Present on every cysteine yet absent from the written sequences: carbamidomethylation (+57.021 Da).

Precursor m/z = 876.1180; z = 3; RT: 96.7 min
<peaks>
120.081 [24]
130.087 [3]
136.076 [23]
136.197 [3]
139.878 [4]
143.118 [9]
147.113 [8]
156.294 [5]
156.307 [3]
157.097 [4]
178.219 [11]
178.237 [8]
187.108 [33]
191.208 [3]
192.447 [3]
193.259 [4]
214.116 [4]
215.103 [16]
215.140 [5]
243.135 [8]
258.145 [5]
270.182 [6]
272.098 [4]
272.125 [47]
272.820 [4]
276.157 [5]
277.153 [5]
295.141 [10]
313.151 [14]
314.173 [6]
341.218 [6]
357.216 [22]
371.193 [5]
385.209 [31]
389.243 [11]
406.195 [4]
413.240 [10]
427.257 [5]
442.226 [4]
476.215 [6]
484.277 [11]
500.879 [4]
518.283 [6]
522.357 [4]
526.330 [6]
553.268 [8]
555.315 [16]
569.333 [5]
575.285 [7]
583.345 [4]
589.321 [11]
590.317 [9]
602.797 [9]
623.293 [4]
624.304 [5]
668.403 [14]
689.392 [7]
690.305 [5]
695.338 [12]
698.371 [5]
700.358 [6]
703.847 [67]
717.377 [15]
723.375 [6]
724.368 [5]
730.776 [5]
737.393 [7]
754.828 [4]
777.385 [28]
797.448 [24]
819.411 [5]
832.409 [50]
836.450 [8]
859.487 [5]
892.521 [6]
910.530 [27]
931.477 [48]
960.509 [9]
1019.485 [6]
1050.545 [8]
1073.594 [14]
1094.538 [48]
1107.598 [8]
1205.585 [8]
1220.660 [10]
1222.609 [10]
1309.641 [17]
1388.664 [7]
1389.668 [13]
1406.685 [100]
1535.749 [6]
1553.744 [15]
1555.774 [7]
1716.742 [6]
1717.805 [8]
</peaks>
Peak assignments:
mz,ion
147.11,y1 +K
276.16,y2 +E
389.24,y3 +L
518.28,y4 +E
589.32,y5 +A
717.38,y6 +Q
832.41,y7 +D
931.48,y8 +V
1094.54,y9 +Y
1222.61,y10 +Q
1309.64,y11 +S
1406.69,y12 +P
703.85,y12++
1553.74,y13 +F
777.39,y13++
215.10,b2 +DV
272.13,b3 +G
385.21,b4 +I
484.28,b5 +V
555.32,b6 +A
668.40,b7 +L
797.45,b8 +E
910.53,b9 +I
1073.59,b10 +Y
1220.66,b11 +F
130.09,y1-NH3
258.15,y2-H2O
700.36,y6-NH3
1205.59,y10-NH3
602.80,y10-H2O++
1388.66,y12-H2O
1389.67,y12-NH3
695.34,y12-NH3++
1535.75,y13-H2O
892.52,b9-H2O
187.11,a2
357.22,a4
157.10,int VG
215.14,int LE-CO
243.14,int LE
270.18,int VGI
277.15,int IY
295.14,int PSQ-H2O
313.15,int PSQ
314.17,int ALE
341.22,int GIVA
413.24,int VALE
427.26,int ALEI
476.22,int PSQY
553.27,int EIYF
575.29,int PSQYV
120.08,imm(F)
136.08,imm(Y)
Suggested sequence: DVGIVALEIYFPSQYVDQAELEK
Certainty: 0.99
Lower-ranked matches: n/a
PTMs: none
Chemical formula: C121H184N26O39
Theoretical neutral mass: 2625.3214 Da
Precursor error: +4.1 ppm
Intensity explained: 80%
Bonds covered: 21 of 22
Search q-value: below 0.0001
Observed mass: 2625.332 Da

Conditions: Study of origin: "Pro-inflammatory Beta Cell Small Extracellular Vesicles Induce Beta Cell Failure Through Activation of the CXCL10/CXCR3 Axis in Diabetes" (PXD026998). Organism of origin: Mus musculus. Sample conditions: strain: MIN6; material: small extracellular vesicles from beta cells; treatment: pro-inflammatory cytokines. Protein digestion was performed with trypsin. Precursors were fragmented using HCD; instrument: Orbitrap Fusion Lumos.